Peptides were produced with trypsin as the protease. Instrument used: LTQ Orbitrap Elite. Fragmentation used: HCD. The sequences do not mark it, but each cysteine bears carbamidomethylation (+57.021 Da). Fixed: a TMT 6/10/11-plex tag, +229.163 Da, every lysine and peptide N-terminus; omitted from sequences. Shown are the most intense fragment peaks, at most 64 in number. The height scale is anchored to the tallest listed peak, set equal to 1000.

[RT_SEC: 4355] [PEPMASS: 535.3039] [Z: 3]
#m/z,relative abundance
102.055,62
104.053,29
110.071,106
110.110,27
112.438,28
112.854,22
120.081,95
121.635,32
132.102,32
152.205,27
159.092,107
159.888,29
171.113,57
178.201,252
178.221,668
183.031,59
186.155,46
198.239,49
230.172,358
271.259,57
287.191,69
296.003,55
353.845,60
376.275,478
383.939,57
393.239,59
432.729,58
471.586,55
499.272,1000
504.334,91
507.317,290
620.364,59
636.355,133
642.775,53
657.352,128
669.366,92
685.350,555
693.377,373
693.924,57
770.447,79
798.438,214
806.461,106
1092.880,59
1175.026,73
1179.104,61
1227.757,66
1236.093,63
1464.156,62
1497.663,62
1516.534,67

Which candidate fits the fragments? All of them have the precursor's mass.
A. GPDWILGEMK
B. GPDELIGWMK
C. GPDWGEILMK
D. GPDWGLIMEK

It is A, GPDWILGEMK.

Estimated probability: 99%
Peak annotations:
| m/z | ion |
|---|---|
| 102.055 | E immonium |
| 104.053 | M immonium |
| 159.092 | W immonium |
| 171.113 | internal-LG |
| 230.172 | cleaved tag |
| 287.191 | b_1 |
| 376.275 | y_1 |
| 499.272 | b_3 |
| 507.317 | y_2 |
| 636.355 | y_3 |
| 657.352 | a_4 |
| 685.350 | b_4 |
| 693.377 | y_4 |
| 798.438 | b_5 |
| 806.461 | y_5 |